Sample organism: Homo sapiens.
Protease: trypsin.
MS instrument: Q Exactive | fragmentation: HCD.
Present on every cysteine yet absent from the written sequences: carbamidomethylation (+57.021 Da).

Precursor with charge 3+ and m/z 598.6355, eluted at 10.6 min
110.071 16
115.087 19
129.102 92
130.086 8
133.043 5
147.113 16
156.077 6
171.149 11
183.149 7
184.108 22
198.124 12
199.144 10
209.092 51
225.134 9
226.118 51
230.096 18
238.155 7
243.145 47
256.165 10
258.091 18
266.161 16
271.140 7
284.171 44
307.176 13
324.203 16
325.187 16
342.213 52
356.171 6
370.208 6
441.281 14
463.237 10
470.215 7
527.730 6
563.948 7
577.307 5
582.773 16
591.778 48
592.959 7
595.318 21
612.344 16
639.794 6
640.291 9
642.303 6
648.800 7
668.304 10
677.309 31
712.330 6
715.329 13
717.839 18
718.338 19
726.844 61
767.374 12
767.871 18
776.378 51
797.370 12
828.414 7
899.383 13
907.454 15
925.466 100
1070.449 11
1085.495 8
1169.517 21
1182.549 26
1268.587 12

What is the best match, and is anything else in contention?
NKVVGNPCPICRDHK
ID confidence: almost certain, 99%
Next best: none

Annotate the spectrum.
immonium H	110.071
y(1)-H2O	129.102
y(1)-NH3	130.086
immonium C(cam)	133.043
y(1)	147.113
internal-VV-CO	171.149
internal-VV	199.144
b(2)-H2O	225.134
b(2)-NH3	226.118
internal-PC-CO	230.096
b(2)	243.145
internal-VVG	256.165
internal-PC	258.091
y(2)-H2O	266.161
internal-VGN	271.140
y(2)	284.171
b(3)-H2O	324.203
b(3)-NH3	325.187
b(3)	342.213
internal-VVGN	370.208
b(4)	441.281
y(7)++	463.237
y(9)-H2O++	582.773
y(9)++	591.778
parent-NH3+++	592.959
b(6)-NH3	595.318
b(6)	612.344
y(10)-H2O++	639.794
y(10)-NH3++	640.291
internal-PICRD	642.303
y(10)++	648.800
y(11)-H2O++	668.304
y(11)++	677.309
y(5)	715.329
y(12)-H2O++	717.839
y(12)-NH3++	718.338
y(12)++	726.844
y(13)-H2O++	767.374
y(13)-NH3++	767.871
y(13)++	776.378
y(6)	828.414
y(7)-H2O	907.454
y(7)	925.466
y(8)	1085.495
y(9)	1182.549

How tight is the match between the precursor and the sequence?
The expected m/z is 598.6348, making the error +1.2 ppm.

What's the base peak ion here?
You are looking at y(7) at m/z 925.466, which corresponds to the last 7 residues (PICRDHK), charge 1+.